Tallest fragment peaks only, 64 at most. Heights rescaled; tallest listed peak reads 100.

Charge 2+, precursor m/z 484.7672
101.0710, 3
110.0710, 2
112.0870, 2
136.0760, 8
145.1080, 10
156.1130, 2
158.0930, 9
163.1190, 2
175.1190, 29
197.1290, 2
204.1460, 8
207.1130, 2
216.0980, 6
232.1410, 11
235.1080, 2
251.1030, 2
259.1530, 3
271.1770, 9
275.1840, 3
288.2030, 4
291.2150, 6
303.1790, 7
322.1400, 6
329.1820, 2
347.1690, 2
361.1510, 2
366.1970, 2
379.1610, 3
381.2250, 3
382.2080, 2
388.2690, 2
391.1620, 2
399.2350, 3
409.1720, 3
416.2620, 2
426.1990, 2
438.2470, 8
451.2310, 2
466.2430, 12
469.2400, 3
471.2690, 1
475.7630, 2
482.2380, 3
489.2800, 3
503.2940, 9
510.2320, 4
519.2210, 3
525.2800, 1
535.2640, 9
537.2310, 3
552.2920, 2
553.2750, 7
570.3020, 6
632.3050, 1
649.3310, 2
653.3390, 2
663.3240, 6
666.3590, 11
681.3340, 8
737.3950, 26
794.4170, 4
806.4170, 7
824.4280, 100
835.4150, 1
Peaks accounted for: {"y1": 175.1190, "y2": 288.2030, "y3": 416.2620, "y4": 503.2940, "y5": 666.3590, "y6": 737.3950, "b1": 232.1410, "b2": 303.1790, "b3": 466.2430, "b4": 553.2750, "b5": 681.3340, "b6": 794.4170, "y1-NH3": 158.0930, "y2-NH3": 271.1770, "y3-NH3": 399.2350, "y5-NH3": 649.3310, "b4-H2O": 535.2640, "b5-H2O": 663.3240, "a1": 204.1460, "a2": 275.1840, "a3": 438.2470, "a4": 525.2800, "a5": 653.3390, "prec-H2O++": 475.7630, "AY-CO internal": 207.1130, "SQ internal": 216.0980, "AY internal": 235.1080, "YS internal": 251.1030, "AYS internal": 322.1400, "SQI internal": 329.1820, "YSQ-H2O internal": 361.1510, "YSQ internal": 379.1610, "Q immonium": 101.0710, "R-NH3 immonium": 112.0870, "Y immonium": 136.0760, "intact tag": 145.1080}
Putative IDs:
1. [+144.1021]-SAYSQIR, 99%
Formula: C39[13C]3H69N12[15N]O13
Calculated monoisotopic mass: 967.5209 Da
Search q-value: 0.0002
Precursor neutral mass: 967.520 Da
Order not fixed by the main ion series: none

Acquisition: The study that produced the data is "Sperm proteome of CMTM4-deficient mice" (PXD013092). The sample was obtained from Mus musculus. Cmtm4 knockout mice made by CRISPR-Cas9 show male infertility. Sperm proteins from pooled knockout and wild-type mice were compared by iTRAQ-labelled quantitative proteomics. Sample conditions: material: sperm; itraq mix: Cmtm4 knockout and wild type. Protein cleavage by trypsin. Analysis was carried out on Q Exactive.